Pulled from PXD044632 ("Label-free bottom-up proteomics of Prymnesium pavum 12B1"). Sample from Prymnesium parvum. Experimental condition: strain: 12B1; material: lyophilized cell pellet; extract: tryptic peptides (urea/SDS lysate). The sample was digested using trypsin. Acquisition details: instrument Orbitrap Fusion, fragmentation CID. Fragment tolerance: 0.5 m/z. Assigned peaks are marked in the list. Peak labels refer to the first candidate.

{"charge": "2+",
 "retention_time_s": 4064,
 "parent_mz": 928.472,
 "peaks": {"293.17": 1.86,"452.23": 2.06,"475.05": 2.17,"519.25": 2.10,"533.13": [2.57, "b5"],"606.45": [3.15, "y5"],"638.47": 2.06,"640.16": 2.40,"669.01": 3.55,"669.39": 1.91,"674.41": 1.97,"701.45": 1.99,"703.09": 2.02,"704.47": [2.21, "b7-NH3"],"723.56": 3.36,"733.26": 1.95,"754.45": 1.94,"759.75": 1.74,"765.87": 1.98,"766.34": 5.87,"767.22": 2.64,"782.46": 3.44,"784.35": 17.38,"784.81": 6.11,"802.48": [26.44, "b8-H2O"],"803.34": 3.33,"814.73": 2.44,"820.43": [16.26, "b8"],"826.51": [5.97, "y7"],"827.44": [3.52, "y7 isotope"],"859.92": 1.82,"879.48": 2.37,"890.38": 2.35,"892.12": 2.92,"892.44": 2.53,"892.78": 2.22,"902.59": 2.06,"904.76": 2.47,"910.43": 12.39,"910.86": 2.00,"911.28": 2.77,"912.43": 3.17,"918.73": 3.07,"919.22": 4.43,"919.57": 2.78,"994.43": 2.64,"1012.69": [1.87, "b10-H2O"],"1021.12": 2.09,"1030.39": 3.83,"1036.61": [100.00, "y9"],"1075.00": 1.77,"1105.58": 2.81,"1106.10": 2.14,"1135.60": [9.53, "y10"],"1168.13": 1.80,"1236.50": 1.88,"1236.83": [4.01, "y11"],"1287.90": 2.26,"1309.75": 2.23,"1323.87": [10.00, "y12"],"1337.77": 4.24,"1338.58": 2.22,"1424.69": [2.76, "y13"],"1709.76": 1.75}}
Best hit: TTTQTSTVPIGYM(ox)QALK
Assignment confidence: firm, 99%
Modified residues: oxidation on M13 | Formula: C80H134N20O28S | Calculated monoisotopic mass: 1854.9397 Da | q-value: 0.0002 | Observed mass: 1854.929 Da